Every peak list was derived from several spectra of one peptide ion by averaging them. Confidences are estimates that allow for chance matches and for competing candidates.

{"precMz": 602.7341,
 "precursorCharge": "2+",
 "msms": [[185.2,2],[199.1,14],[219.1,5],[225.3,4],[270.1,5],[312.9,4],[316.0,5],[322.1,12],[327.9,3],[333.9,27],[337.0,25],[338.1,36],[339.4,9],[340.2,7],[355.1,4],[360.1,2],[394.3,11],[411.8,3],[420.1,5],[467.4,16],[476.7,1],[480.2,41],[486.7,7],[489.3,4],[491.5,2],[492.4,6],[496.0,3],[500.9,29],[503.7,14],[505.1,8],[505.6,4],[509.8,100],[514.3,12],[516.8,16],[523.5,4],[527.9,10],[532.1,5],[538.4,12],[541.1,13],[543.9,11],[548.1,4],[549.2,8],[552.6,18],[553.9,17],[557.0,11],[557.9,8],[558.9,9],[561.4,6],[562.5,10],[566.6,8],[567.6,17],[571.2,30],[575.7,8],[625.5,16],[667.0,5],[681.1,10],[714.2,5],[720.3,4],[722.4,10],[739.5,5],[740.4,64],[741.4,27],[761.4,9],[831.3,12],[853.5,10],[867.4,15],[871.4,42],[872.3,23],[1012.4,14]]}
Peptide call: DAM[+15.9949]MDSAEYR
Conf.: confident, 99%
PTMs: oxidation on M3
Matched intensity: 42%
Backbone bonds with an ion: 7 of 9
Protein: ATP synthase subunit J, mitochondrial (atp18, O13931)
Location: 36-45
Taxon: Schizosaccharomyces pombe
Fragment ions:
  338.1 y2+
  467.4 y3+
  509.8 y8++
  538.4 y4+
  625.5 y5+
  720.3 b7-H2O+
  722.4 y6-H2O+
  740.4 y6+
  741.4 y6+ isotope
  853.5 y7-H2O+
  867.4 b8+
  871.4 y7+
  872.3 y7+ isotope
  1012.4 b9-H2O+

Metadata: The material is from Schizosaccharomyces pombe. Fragmentation was done with CID. Fragment tolerance: 0.5 m/z.